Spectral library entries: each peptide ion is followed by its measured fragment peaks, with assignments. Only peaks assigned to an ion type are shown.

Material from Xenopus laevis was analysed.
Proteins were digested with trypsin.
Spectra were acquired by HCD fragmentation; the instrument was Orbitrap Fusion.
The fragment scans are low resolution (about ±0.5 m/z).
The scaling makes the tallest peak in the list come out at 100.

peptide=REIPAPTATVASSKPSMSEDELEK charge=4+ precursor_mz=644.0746
129.09 87 a1 or y1-H2O
147.20 19 y1
383.22 14 b7(2+)
399.26 30 b3
518.39 13 y4
539.36 26 a5
567.32 100 b5
568.29 43 b5 iso1
583.00 15 y10(2+)
633.34 15 y5
733.95 14 y13(2+)
765.43 13 b7
769.54 57 y14(2+)
818.95 19 y15(2+)
836.40 30 b8
837.42 13 b8 iso1
869.63 19 y16(2+)
904.90 13 y17(2+)
919.47 26 b9-H2O
920.54 11 b9-H2O iso1
937.47 20 b9
938.48 11 b9 iso1
1146.41 7 y10-H2O
1164.48 62 y10
1165.44 38 y10 iso1
1292.59 5 y11
ID confidence: 99%